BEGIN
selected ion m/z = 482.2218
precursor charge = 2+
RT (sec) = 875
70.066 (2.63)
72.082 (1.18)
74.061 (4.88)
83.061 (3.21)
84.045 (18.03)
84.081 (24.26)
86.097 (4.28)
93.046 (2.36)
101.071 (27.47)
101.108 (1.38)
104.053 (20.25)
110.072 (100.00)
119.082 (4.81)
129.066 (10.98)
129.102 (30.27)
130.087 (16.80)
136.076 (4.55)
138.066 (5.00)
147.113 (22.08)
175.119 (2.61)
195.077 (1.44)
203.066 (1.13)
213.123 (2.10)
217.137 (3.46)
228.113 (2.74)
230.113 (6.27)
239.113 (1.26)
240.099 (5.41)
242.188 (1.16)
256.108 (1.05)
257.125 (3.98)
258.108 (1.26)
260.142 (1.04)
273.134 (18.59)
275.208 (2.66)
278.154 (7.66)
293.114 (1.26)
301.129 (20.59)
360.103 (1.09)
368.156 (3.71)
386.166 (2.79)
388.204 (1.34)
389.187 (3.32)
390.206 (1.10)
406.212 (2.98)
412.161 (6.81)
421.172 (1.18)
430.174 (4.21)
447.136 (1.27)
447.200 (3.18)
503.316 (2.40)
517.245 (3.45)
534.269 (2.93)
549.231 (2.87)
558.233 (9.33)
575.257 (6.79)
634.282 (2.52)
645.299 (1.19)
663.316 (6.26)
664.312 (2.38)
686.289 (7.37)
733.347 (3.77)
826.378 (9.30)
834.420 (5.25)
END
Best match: HYEQQMK
Confidence in the match: very high, 99%
Other possibilities: none found
Modified residues: none
Molecular formula: C41H62N12O13S
Theoretical neutral mass: 962.4280 Da
Precursor mass error: +1.1 ppm
Explained intensity: 82%
From protein: Sulfotransferase 1E1 (SULT1E1, P49888)
Protein positions: 278-284
Species: Homo sapiens
Order not fixed by the main ion series: none
Ion assignments:
E-H2O immonium: 84.045
K-NH3 immonium: 84.081
Q immonium: 101.071
K immonium: 101.108
M immonium: 104.053
H immonium: 110.072
y1-H2O: 129.102
y1-NH3: 130.087
Y immonium: 136.076
y1: 147.113
internal EQ-CO: 230.113
internal EQ-H2O: 240.099
internal QQ: 257.125
internal EQ: 258.108
y2-H2O: 260.142
a2: 273.134
y2: 278.154
internal YE: 293.114
b2: 301.129
internal EQQ-H2O: 368.156
internal EQQ: 386.166
y3-H2O: 388.204
y3-NH3: 389.187
y3: 406.212
b3-H2O: 412.161
internal YEQ: 421.172
b3: 430.174
y4-NH3: 517.245
y4: 534.269
internal YEQQ: 549.231
b4: 558.233
y5-H2O: 645.299
y5: 663.316
b5: 686.289
y6: 826.378

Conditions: The specimen is from Homo sapiens. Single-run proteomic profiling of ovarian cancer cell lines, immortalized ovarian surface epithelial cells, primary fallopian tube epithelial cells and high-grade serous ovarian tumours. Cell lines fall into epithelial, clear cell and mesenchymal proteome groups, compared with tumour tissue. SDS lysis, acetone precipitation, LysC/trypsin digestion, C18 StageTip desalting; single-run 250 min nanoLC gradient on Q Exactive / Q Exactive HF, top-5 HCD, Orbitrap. Sample conditions: material: cell line; strain: JHOS4. Digestion: trypsin. Fragmentation was carried out by HCD.